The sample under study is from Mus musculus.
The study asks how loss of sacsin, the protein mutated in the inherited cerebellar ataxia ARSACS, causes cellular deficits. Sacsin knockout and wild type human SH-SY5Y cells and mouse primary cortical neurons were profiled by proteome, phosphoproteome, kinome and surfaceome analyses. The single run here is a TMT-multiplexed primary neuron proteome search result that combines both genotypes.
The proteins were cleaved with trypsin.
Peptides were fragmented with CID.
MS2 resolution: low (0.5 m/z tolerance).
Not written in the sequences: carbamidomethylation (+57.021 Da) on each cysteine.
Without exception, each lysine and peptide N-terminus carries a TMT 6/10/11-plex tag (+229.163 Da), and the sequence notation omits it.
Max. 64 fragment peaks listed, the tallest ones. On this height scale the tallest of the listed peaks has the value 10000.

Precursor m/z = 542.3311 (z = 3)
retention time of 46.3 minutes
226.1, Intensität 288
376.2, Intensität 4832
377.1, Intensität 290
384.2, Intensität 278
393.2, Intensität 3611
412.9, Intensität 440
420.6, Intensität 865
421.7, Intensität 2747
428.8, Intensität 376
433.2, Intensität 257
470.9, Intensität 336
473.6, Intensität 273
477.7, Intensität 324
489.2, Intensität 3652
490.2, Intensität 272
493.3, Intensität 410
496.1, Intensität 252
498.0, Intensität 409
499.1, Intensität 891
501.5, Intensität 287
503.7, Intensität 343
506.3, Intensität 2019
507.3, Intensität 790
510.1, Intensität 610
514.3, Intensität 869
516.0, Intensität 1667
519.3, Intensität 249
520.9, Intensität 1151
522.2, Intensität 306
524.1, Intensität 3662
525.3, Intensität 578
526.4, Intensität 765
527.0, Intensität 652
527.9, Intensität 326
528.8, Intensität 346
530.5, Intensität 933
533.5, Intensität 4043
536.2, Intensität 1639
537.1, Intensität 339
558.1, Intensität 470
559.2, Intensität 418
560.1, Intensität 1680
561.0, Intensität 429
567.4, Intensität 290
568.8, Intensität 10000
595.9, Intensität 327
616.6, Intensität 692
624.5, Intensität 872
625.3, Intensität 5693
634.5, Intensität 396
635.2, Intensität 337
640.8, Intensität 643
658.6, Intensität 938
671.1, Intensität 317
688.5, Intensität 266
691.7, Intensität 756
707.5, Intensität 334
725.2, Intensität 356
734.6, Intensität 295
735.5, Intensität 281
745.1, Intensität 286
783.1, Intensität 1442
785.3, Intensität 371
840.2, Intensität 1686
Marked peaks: 568.8 [b9++], 625.3 [b10++], 376.2 [y1], 533.5 [b8++], 524.1 [b8-H2O++], 489.2 [y2], 393.2 [y5++], 421.7 [y6++], 840.2 [b6], 560.1 [y3], 536.2 [p-H2O+++], 783.1 [b5], 420.6 [b6++], 558.1 [b3], 561.0 [y3 isotope], 785.3 [y5], 377.1 [y1 isotope], 490.2 [y2 isotope]
Match: LQSPQGPQALK
Confidence in the match: 0.99
Mods: only the fixed ones; Calculated mass: 1623.9714 Da; Precursor mass error: +0.1 ppm; Intensity explained: 66%; Bond coverage: 6 of 10; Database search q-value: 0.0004; Neutral mass: 1623.971 Da